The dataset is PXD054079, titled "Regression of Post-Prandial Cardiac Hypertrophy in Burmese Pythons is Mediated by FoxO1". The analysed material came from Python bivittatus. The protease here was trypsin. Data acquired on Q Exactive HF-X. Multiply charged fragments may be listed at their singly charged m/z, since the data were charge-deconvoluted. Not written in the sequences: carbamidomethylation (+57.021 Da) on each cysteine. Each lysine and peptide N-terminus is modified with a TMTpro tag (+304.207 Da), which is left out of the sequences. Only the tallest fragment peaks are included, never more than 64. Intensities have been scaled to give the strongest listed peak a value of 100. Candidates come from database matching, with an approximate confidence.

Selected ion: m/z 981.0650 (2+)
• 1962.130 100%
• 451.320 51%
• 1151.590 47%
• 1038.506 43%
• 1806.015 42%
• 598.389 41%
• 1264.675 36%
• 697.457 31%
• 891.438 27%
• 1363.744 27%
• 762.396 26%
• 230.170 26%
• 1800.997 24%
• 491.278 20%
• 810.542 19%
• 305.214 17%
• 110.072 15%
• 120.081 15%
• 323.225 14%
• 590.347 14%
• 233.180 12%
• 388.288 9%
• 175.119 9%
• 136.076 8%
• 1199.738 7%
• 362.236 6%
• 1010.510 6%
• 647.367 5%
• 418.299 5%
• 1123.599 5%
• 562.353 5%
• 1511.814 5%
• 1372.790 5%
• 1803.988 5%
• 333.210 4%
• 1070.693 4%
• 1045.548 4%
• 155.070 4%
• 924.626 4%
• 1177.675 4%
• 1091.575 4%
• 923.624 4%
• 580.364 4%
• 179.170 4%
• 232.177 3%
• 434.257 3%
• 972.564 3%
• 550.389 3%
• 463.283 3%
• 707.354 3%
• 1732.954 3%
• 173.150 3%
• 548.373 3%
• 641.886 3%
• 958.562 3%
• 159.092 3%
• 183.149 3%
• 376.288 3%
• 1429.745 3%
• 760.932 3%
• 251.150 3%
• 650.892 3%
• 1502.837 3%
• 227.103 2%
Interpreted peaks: y(1)+ +K 451.320, y(2)+ +F 598.389, y(3)+ +V 697.457, y(4)+ +I 810.542, y(5)+ +I 923.624, y(6)+ +F 1070.693, y(7)+ +E 1199.738, b(1)+ +G 362.236, b(2)+ +E 491.278, b(3)+ +V 590.347, b(4)+ +G 647.367, b(5)+ +D 762.396, b(6)+ +E 891.438, b(7)+ +F 1038.506, b(8)+ +I 1151.590, b(9)+ +I 1264.675, b(10)+ +V 1363.744, a(2)+ 463.283, a(3)+ 562.353, a(7)+ 1010.510, a(8)+ 1123.599, Imm-F 120.081, intact tag 305.214, y(5)+ isotope 924.626
Proposed peptide: GEVGDEFIIVFK (99%)
Mods: only the fixed ones
Elemental formula: C80[13C]14H147N15[15N]4O25
Mass error: -0.6 ppm
Backbone bonds with an ion: 11 of 11
From protein: Coagulation factor VIII (F8, A0A9F2WEQ9)
Stretches of unproven order: none